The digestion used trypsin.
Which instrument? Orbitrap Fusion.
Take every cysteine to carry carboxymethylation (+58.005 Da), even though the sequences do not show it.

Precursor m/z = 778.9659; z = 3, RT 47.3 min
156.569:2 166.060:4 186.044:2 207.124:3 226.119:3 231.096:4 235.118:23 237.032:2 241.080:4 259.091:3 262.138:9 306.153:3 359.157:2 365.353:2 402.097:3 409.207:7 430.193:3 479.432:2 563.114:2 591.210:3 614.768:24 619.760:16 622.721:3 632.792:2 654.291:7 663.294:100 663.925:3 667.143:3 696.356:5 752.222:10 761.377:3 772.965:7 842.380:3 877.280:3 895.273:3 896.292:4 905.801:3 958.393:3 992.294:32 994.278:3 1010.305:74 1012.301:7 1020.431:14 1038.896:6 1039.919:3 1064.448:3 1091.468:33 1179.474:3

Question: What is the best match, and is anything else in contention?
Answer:
#1 EECCAKDDPHACYSTVFDK, secure, 99%

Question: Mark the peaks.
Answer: 207.124 internal PH-CO, 231.096 a2, 235.118 internal PH, 241.080 b2-H2O, 259.091 b2, 262.138 y2, 306.153 internal PHA, 359.157 internal KDD, 402.097 b3-H2O, 409.207 y3, 430.193 internal AKDD, 563.114 b4-H2O, 614.768 y10(2+), 654.291 y11-H2O(2+), 663.294 y11(2+), 696.356 y6, 772.965 parent-H2O(3+), 895.273 b7, 905.801 b15-NH3(2+), 958.393 y16(2+), 992.294 b8-H2O, 1010.305 b8, 1020.431 y8, 1038.896 y17(2+), 1091.468 y9

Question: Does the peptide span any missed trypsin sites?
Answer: 1, namely after K6.

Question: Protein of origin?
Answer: Albumin (ALB, P02769, Bos taurus), residues 381 to 399.